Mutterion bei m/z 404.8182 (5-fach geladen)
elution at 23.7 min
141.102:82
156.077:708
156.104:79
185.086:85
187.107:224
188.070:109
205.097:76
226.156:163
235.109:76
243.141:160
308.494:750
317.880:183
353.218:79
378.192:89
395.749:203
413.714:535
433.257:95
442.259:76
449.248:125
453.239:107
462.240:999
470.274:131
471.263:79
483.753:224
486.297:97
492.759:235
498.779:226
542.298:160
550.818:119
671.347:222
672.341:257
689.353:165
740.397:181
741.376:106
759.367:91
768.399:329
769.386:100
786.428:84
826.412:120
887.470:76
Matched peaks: 156.077 y1+, 226.156 b2+, 235.109 internal-FS, 308.494 y9+++, 378.192 y7++, 413.714 y8++, 449.248 b8++, 453.239 y9-H2O++, 462.240 y9++, 470.274 b4+, 483.753 b9-H2O++, 492.759 b9++, 672.341 b6+, 826.412 y8+
Rank 1: KPPFSDKPSIPAGRSLGEH, 99%
Elemental formula: C90H142N26O27
Error: +0.4 ppm
Explained intensity: 56%
Backbone bonds with an ion: 9 of 18
From protein: Lymphocyte cytosolic protein 2 (LCP2, Q13094)
Residues the ladder does not order: K1-P2, P3-F4, S5-D6, K7-P8, G13-E18

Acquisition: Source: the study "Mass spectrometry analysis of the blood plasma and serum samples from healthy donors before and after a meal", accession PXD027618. This one is from Homo sapiens. Sample conditions: material: blood serum; clinical group: healthy; extract: endogenous peptides (below 10 kDa ultrafiltrate, C18 desalted). No protease was used to prepare these peptides. Run on Q Exactive HF.